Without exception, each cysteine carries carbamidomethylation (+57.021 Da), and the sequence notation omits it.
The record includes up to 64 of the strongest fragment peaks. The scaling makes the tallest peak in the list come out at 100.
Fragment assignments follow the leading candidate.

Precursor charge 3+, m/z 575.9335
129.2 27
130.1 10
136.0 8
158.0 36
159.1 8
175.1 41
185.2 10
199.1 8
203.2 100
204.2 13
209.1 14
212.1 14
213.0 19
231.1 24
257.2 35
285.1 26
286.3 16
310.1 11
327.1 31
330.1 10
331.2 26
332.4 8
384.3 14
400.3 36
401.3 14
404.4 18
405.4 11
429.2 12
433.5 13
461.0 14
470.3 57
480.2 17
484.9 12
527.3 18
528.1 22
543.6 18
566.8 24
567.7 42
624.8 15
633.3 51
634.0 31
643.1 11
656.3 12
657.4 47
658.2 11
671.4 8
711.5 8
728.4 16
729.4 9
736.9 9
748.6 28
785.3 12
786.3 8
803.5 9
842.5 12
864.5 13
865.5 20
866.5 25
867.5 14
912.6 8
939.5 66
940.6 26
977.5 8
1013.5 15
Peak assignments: 175.1 -> y1+, 400.3 -> y3+, 656.3 -> y5+, 785.3 -> y6+, 842.5 -> y7+, 939.5 -> y8+, 470.3 -> y8++, 633.3 -> y11++, 748.6 -> y13++, 231.1 -> b2+, 285.1 -> y2-H2O+, 213.0 -> b2-H2O+, 203.2 -> a2+, 461.0 -> b4+ or y12+++, 401.3 -> y3+ iso1, 786.3 -> y6+ iso1, 940.6 -> y8+ iso1
Best candidate: MVDDPDNPGEQKPQR
Match confidence: very high
Also possible: none
Calculated monoisotopic mass: 1724.7788 Da; Mass error: -0.1 ppm; Bond coverage: 8 of 14; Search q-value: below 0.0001; Protein's organism: Mycolicibacterium smegmatis

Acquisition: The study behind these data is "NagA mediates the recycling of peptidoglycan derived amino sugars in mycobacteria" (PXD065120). Organism of origin: Mycolicibacterium smegmatis. Recorded for this sample: material: whole cells; medium: Middlebrook 7H9; time: mid-exponential phase (OD600 0.8); genotype: nagA deletion mutant. For digestion, trypsin was used. Measurements were performed with Orbitrap Fusion as the instrument. Fragment masses are of low resolution, good to about 0.5 m/z.